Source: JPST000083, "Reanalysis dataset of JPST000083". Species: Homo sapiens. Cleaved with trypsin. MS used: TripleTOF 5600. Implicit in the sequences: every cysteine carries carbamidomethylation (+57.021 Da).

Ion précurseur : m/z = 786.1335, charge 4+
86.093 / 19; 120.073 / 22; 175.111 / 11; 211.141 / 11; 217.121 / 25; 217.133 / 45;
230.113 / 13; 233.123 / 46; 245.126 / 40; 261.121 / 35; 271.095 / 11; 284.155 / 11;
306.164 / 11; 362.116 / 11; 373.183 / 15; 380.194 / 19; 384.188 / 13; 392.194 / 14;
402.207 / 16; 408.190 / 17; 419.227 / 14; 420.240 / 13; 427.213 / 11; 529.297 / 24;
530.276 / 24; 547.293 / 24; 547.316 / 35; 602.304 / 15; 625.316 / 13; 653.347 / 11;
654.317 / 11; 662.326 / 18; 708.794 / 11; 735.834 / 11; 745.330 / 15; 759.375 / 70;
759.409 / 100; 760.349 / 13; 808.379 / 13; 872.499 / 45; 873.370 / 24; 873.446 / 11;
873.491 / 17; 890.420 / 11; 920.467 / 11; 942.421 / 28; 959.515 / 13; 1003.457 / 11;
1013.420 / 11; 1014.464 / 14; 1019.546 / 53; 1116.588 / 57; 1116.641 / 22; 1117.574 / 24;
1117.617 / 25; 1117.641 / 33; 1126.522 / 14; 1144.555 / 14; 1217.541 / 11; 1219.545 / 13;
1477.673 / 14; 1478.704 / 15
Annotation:
y4	547.293
y5	662.326
y6	759.375
y6 2+	380.194
y8	1019.546
y9	1116.588
b3	362.116
y3-NH3	402.207
y4-NH3	530.276
b13-H2O 2+	708.794
b20-H2O 2+	1126.522
int PYF	408.190
Best candidate: NSCISGERGEEQSAIPYFPFIPDQPFR
Assignment confidence: 0.60
Close rivals: none close
Measured neutral mass: 3140.505 Da